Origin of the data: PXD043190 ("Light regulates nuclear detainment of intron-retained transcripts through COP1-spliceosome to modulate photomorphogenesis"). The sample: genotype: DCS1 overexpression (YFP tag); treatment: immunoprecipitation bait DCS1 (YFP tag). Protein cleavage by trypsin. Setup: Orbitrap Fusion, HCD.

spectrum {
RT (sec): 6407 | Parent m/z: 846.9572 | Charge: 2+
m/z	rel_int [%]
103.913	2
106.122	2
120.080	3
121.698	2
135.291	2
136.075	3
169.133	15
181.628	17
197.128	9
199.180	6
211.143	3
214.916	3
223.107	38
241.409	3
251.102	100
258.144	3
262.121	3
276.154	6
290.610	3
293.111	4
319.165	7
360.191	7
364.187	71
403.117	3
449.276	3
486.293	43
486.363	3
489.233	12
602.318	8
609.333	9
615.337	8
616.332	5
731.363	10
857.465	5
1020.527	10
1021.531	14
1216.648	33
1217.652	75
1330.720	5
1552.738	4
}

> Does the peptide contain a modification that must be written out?
No, none to report.

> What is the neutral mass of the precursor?
First m/z − 1.00728, then × 2: 1691.900 Da.

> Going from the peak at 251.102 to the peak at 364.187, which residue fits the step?
gap=113.085; residue=leucine or isoleucine (L/I); residue mass=113.084

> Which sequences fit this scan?
SYLIPVYEIEPLEK
Match probability: 99%

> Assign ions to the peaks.
| m/z | ion |
|---|---|
| 251.10 | b2 |
| 364.19 | b3 |
| 486.29 | y4 |
| 223.11 | a2 |
| 1216.65 | y10 |
| 169.13 | internal PV-28 |
| 489.23 | internal PVYE |
| 1020.53 | y8 |
| 731.36 | internal PVYEIE |
| 197.13 | internal PV |
| 602.32 | internal PVYEI |
| 615.34 | y5 |
| 360.19 | internal PVY |
| 276.15 | y2 |
| 857.47 | y7 |
| 293.11 | internal YE |
| 211.14 | internal IP |
| 258.14 | y2-18 |
| 136.08 | Imm-Y |

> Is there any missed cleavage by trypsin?
No, none.

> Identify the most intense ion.
m/z 251.102 is due to b2, that is, the first 2 residues (SY), charge 1+.

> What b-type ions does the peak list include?
b2 and b3.

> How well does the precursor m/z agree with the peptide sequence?
Computed m/z 846.9584, giving -1.4 ppm error.